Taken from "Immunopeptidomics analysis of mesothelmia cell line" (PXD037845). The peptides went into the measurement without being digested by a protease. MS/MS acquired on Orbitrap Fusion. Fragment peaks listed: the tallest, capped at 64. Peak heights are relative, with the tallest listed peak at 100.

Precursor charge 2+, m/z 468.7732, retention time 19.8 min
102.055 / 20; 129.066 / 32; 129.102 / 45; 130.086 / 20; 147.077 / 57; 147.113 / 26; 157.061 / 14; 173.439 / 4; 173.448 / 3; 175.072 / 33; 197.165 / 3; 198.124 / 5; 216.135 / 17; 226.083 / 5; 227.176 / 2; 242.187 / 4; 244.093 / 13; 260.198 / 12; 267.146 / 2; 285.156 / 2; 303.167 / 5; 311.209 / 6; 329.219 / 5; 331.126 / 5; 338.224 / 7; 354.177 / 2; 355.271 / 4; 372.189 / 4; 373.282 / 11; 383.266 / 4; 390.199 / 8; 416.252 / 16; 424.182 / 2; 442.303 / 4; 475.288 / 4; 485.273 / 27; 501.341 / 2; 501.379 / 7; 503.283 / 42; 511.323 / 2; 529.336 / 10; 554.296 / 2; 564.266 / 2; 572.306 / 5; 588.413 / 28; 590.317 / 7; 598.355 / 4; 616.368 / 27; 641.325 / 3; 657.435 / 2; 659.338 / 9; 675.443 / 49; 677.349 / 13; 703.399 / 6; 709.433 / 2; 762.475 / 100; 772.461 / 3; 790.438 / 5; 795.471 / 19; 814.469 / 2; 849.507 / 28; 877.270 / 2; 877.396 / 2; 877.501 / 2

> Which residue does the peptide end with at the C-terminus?
That is lysine (K).

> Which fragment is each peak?
* 147.11 = y1 +K
* 260.20 = y2 +L
* 373.28 = y3 +L
* 501.38 = y4 +K
* 588.41 = y5 +S
* 675.44 = y6 +S
* 338.22 = y6^2
* 762.48 = y7 +S
* 849.51 = y8 +S
* 175.07 = b2 +SS
* 564.27 = b6
* 677.35 = b7 +L
* 790.44 = b8 +L
* 129.10 = y1-H2O
* 130.09 = y1-NH3
* 242.19 = y2-H2O
* 355.27 = y3-H2O
* 657.44 = y6-H2O
* 329.22 = y6-H2O^2
* 416.25 = y8-H2O^2
* 157.06 = b2-H2O
* 244.09 = b3-H2O
* 331.13 = b4-H2O
* 659.34 = b7-H2O
* 147.08 = a2
* 198.12 = internal SK-H2O
* 216.14 = internal SK
* 227.18 = internal LL
* 285.16 = internal SSK-H2O
* 303.17 = internal SSK
* 390.20 = internal SSSK
* 442.30 = internal SKLL

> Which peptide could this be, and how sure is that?
SSSSSKLLK - secure

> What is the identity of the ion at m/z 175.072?
That peak, m/z 175.072, is b2: the first 2 residues (SS), charge 1+.

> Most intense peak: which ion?
m/z: 762.475 | Ion: y7 | Description: the last 7 residues (SSSKLLK), charge 1+